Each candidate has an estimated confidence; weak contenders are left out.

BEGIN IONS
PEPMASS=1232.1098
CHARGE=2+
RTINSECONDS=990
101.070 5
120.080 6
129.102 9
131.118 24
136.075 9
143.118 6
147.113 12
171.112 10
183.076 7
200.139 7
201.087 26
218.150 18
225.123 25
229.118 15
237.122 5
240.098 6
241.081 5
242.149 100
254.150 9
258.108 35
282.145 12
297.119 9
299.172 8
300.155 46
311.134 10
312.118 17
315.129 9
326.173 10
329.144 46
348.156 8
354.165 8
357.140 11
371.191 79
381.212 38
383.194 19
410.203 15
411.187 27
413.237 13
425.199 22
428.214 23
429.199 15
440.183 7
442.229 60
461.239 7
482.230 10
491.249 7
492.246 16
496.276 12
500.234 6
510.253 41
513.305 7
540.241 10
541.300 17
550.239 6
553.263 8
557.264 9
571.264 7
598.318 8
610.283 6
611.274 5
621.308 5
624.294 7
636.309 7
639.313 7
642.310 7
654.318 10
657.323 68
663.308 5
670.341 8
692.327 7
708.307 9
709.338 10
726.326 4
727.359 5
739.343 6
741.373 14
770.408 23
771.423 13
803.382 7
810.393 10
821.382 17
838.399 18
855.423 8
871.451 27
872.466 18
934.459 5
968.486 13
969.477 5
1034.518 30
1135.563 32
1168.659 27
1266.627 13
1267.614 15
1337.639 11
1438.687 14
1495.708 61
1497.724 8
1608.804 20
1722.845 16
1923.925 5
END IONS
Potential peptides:
1. LQEAVEANLGTAMTYTLFEYAK (confidence 99%)
Elemental formula: C111H171N25O36S | Monoisotopic mass: 2462.2039 Da | Precursor error: +0.5 ppm | Cleavages seen: 19 of 21 | Neutral mass: 2462.205 Da | Order not fixed by the main ion series: L1-Q2, A12-M13
Fragment ions: immonium Q (101.07); immonium F (120.08); y1-H2O (129.10); immonium Y (136.08); AV-CO internal (143.12); y1 (147.11); AV internal (171.11); EA-H2O internal (183.08); y2-H2O (200.14); EA internal (201.09); y2 (218.15); b2-NH3 (225.12); VE internal (229.12); QE-H2O internal (240.10); b2 (242.15); QE internal (258.11); EAV-H2O internal (282.15); EAN-H2O internal (297.12); ANL internal (299.17); EAV internal (300.16); QEA-H2O internal (311.13); EAN internal (315.13); QEA internal (329.14); b3-NH3 (354.17); b3 (371.19); y3 (381.21); b4-NH3 (425.20); QEAV internal (428.21); EAVE internal (429.20); FEY internal (440.18); b4 (442.23); TLFE internal (491.25); y4-H2O (492.25); y4 (510.25); a5 (513.31); b5 (541.30); LFEY internal (553.26); y5-H2O (639.31); y5 (657.32); b6 (670.34); y13-H2O++ (739.34); b7 (741.37); y6 (770.41); b8-NH3 (838.40); b8 (855.42); y7 (871.45); y8 (1034.52); y9 (1135.56); y11 (1337.64); y12 (1438.69); y13 (1495.71); y14 (1608.80); y15 (1722.85)

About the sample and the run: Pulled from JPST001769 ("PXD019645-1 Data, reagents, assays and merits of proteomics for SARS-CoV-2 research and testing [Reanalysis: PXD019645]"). Cell line proteomes, likely fractionated for deep coverage and in part stable isotope labelled; LC-MS/MS on Orbitrap Fusion Lumos; reprocessed with MaxQuant. The peptides come from proteins digested with trypsin. Measurements were performed with Orbitrap Fusion Lumos as the instrument.